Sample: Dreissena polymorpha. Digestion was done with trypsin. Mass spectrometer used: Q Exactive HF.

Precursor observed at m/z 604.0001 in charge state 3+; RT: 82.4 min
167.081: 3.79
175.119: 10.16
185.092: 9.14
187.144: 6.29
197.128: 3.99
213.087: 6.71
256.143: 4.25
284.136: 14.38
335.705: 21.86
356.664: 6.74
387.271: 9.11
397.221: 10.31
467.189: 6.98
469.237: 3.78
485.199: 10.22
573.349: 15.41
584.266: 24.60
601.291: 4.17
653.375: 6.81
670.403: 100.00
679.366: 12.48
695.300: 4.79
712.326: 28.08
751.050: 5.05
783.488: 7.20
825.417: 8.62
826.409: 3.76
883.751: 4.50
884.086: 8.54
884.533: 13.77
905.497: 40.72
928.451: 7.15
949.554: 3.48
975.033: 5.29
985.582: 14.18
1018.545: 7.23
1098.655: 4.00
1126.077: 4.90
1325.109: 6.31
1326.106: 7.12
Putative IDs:
- DPASNVQITTIPWIVR (0.99)
PTMs: none | Elemental formula: C82H132N22O24 | Precursor error: -0.0 ppm | Bonds covered: 11 of 15 | Protein's organism: Dreissena polymorpha | Observed mass: 1808.978 Da
Peak annotations: 175.12 = y1+, 387.27 = y3+, 573.35 = y4+, 670.40 = y5+, 335.71 = y5++, 783.49 = y6+, 884.53 = y7+, 985.58 = y8+, 213.09 = b2+, 485.20 = b5+, 584.27 = b6+, 712.33 = b7+, 825.42 = b8+, 653.38 = y5-NH3+, 467.19 = b5-H2O+, 695.30 = b7-NH3+, 185.09 = a2+, 905.50 = prec++, 397.22 = IPW internal, 469.24 = PASNV internal